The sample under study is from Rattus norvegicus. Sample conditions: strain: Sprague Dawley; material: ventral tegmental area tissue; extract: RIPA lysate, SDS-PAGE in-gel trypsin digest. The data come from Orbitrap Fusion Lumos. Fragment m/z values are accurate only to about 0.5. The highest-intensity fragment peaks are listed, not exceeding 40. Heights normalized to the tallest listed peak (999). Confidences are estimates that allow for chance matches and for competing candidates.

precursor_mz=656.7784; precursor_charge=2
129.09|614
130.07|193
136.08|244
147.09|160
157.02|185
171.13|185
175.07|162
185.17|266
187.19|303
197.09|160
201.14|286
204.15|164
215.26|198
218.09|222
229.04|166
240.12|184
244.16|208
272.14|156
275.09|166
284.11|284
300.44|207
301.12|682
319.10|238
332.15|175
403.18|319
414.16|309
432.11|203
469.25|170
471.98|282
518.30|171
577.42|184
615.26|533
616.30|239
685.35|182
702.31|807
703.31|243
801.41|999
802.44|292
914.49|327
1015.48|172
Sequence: NCT[Phospho]IVSPDAGGAK
Probability: 90%
Runners-up: NCT[Phospho]IVSPDAGAGK [10%]
The peaks leave doubt about the order of one residue pair.
Mods: phosphorylation on T3
Error: -8.2 ppm
Bonds covered: 9 of 12
Taxon: Rattus norvegicus
Residues the ladder does not order: N1-T3, G11-A12
Annotated peaks (first sequence): 147.09 is y1 +K | 275.09 is y3 +GA | 332.15 is y4 +G | 403.18 is y5 +A | 518.30 is y6 +D | 615.26 is y7 +P | 702.31 is y8 +S | 801.41 is y9 +V | 914.49 is y10 +I | 129.09 is y1-H2O | 301.12 is b3-H3PO4 | 414.16 is b4-H3PO4 | 201.14 is y2-NH3 or b2-NH3 | 218.09 is y2 or b2 | 616.30 is y7+i | 703.31 is y8+i | 802.44 is y9+i